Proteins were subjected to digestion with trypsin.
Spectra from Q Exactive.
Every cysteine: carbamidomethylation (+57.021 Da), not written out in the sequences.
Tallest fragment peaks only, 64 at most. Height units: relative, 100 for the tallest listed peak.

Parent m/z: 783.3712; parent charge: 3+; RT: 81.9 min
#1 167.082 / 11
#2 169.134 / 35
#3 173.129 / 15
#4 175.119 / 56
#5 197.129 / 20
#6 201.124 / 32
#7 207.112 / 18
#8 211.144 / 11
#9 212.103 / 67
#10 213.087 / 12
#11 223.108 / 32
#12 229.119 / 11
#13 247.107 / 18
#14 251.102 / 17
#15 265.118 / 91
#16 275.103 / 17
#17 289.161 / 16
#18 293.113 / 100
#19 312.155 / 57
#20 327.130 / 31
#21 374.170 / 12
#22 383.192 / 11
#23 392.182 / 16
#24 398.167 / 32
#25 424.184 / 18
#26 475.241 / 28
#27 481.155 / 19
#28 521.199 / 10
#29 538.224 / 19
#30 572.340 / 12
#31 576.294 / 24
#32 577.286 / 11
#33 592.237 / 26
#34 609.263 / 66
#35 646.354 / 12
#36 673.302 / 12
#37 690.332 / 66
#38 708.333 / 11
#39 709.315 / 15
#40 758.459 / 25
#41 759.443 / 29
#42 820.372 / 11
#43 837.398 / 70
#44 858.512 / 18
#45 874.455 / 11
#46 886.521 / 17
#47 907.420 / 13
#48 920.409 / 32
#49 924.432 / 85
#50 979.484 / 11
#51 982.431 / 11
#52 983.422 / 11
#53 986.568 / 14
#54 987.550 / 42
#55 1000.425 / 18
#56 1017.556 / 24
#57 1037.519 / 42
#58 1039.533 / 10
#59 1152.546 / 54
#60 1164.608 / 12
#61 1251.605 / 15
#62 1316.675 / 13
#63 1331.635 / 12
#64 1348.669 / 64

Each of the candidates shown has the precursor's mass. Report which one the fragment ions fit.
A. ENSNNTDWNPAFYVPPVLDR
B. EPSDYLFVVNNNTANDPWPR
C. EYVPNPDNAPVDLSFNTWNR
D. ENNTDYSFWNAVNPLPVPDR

Option C: EYVPNPDNAPVDLSFNTWNR.

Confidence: almost certain
Fragment assignments: 169.134 -> VP-CO internal, 173.129 -> LS-CO internal, 175.119 -> y1, 197.129 -> VP internal, 201.124 -> LS internal, 212.103 -> PN internal, 213.087 -> PD internal, 229.119 -> DL internal, 265.118 -> a2, 275.103 -> b2-H2O, 289.161 -> y2, 293.113 -> b2, 312.155 -> PVD internal, 327.130 -> NPD internal, 374.170 -> b3-H2O, 383.192 -> APVD internal, 392.182 -> b3, 398.167 -> PDNA internal, 424.184 -> PNPD internal, 475.241 -> y3, 538.224 -> PNPDN internal, 576.294 -> y4, 609.263 -> PNPDNA internal, 673.302 -> y5-NH3, 690.332 -> y5, 820.372 -> y6-NH3, 837.398 -> y6, 924.432 -> y7, 982.431 -> b9-H2O, 983.422 -> b9-NH3, 1000.425 -> b9, 1037.519 -> y8, 1152.546 -> y9, 1251.605 -> y10, 1331.635 -> y11-NH3, 1348.669 -> y11